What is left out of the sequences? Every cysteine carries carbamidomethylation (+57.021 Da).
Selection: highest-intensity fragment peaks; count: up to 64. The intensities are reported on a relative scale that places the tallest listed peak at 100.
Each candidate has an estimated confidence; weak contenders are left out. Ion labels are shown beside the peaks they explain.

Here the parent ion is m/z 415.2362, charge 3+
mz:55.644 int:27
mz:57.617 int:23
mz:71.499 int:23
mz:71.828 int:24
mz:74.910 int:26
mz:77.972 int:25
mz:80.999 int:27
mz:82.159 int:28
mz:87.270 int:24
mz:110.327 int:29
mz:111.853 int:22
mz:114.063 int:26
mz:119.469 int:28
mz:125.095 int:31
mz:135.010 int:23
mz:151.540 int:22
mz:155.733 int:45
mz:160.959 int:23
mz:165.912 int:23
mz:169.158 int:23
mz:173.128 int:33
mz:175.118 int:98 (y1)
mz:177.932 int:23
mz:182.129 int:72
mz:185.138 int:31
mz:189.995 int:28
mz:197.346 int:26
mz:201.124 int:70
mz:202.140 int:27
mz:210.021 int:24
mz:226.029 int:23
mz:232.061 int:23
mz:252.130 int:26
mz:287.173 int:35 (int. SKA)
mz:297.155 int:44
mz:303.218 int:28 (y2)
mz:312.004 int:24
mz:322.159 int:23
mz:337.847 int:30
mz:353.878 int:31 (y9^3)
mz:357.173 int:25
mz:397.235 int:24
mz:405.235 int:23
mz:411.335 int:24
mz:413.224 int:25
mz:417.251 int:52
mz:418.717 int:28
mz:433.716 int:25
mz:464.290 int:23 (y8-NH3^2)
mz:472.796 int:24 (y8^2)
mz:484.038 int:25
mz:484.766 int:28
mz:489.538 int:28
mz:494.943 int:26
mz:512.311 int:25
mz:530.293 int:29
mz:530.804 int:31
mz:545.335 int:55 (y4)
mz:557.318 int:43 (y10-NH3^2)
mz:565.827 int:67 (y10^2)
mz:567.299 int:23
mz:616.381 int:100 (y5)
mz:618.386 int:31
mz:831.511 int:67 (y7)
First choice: [+42.0106]-AADISKAELKR - 98%
Mods: acetylation on the N-terminus; Monoisotopic mass: 1242.6932 Da; Mass error: -5.2 ppm; Share of listed intensity explained: 27%; Bonds covered: 8 of 10; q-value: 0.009; Organism: Chlamydomonas reinhardtii; Observed mass: 1242.687 Da; Order taken from the database: S5-K6, E8-L9

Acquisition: Sample species: Chlamydomonas reinhardtii. Experimental condition: strain: CC-503 cw92 mt+; material: cells; extract: nuclear proteins; medium: TAP medium; time: 24 h. Digestion of the proteins employed trypsin. MS/MS acquired on maXis.